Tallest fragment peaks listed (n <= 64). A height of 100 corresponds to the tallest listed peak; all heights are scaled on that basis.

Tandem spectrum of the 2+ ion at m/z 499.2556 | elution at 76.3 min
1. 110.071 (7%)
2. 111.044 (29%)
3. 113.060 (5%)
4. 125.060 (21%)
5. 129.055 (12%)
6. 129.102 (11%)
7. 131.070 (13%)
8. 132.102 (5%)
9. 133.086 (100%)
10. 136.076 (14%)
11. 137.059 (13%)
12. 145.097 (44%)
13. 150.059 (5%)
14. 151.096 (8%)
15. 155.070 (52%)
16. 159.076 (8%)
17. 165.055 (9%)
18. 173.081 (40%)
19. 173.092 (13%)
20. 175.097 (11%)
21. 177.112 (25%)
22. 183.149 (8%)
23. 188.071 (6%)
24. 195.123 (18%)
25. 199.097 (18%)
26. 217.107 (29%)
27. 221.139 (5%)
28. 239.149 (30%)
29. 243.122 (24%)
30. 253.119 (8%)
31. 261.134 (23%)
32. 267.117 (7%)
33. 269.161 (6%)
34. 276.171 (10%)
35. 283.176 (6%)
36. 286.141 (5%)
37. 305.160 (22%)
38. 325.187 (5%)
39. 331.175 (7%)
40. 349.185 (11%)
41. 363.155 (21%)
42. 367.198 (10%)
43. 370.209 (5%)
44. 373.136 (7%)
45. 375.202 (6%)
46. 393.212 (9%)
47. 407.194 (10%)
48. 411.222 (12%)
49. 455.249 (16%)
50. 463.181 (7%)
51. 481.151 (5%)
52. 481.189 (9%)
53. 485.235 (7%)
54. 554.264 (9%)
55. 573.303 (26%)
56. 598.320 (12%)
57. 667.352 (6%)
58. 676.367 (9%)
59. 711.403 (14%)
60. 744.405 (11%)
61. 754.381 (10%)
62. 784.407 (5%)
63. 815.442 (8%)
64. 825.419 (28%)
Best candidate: TAASLFKEM [very high]
Molecular formula: C44H72N10O14S
Calculated monoisotopic mass: 996.4950 Da
Intensity explained: 16%
Cleavages seen: 6 of 8
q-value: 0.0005
Species: Homo sapiens
Residues the ladder does not order: T1-A2, K7-E8
Assignments:
145.097,a2
150.059,y1
173.092,b2
407.194,y3
554.264,y4
573.303,b6-H2O
667.352,y5
754.381,y6
825.419,y7

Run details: This sample is of Homo sapiens origin. Sample conditions: material: primary tumor tissue (sigmoid colon); clinical group: colon adenocarcinoma; extract: HLA class I peptides (W6/32 immunoprecipitation). Undigested sample; no protease applied. Measurements were performed with Orbitrap Ascend as the instrument.